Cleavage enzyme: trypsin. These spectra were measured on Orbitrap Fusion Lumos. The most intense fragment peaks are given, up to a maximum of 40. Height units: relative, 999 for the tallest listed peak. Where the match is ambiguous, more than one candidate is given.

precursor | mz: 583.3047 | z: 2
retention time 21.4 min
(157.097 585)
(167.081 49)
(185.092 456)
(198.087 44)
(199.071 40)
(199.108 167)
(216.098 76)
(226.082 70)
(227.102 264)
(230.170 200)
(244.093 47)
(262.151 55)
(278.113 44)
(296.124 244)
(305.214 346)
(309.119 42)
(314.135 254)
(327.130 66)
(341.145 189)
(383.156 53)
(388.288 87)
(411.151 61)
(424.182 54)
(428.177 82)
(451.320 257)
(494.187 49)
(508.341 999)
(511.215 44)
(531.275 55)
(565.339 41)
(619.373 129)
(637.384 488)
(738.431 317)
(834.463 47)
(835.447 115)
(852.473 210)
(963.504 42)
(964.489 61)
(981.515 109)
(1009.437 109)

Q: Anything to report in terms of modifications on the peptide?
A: Yes: a TMTpro tag on K8.

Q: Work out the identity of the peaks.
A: 451.320 [y1], 508.341 [y2], 637.384 [y3], 738.431 [y4], 852.473 [y5], 981.515 [y6], 185.092 [b2], 314.135 [b3], 428.177 [b4], 619.373 [y3-H2O], 834.463 [y5-H2O], 835.447 [y5-NH3], 963.504 [y6-H2O], 964.489 [y6-NH3], 531.275 [y7-NH3++], 167.081 [b2-H2O], 296.124 [b3-H2O], 411.151 [b4-NH3], 511.215 [b5-H2O], 157.097 [a2], 198.087 [internal NT-H2O], 199.108 [internal PE-CO], 216.098 [internal NT], 226.082 [internal EN-H2O], 227.102 [internal PE], 244.093 [internal EN], 341.145 [internal PEN], 305.214 [tag ion]

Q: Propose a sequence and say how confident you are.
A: SPENTEGK(tmtpro) - secure, 99%